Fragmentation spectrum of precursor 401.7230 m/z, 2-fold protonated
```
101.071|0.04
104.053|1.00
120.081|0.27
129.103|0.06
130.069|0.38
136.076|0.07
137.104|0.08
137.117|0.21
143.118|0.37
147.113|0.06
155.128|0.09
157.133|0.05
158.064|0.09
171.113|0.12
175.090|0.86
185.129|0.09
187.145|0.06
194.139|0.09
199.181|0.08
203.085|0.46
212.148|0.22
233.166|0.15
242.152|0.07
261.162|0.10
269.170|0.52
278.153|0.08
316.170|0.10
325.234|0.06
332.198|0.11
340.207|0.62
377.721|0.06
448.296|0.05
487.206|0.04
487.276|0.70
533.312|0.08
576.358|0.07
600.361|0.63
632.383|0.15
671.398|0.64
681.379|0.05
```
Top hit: MALFAGGK(+8) (0.99)
Modified residues: a heavy SILAC label on K8; Elemental formula: C30[13C]6H59N7[15N]2O9S; Calculated mass: 801.4298 Da; Precursor mass error: +2.0 ppm; Matched intensity: 76%; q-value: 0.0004; Protein: Transmembrane emp24 domain-containing protein 4 (TMED4, Q7Z7H5); Residues: 121-128; Neutral mass: 801.431 Da; Order not fixed by the main ion series: none
Assignments: 155.128 = y1+, 212.148 = y2+, 269.170 = y3+, 340.207 = y4+, 487.276 = y5+, 600.361 = y6+, 671.398 = y7+, 203.085 = b2+, 316.170 = b3+, 137.117 = y1-H2O+, 194.139 = y2-H2O+, 175.090 = a2+, 157.133 = int(AL-CO), 185.129 = int(AL), 233.166 = int(LF-CO), 261.162 = int(LF), 332.198 = int(ALF), 104.053 = immonium M, 120.081 = immonium F

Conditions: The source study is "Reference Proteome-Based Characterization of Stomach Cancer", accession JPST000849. The sample derives from Homo sapiens. Experimental condition: strain: MKN-45; material: cells; health: stomach cancer; fraction: fraction 7. The enzyme used for digestion was trypsin. The spectra come from Q Exactive, and fragmentation was by HCD.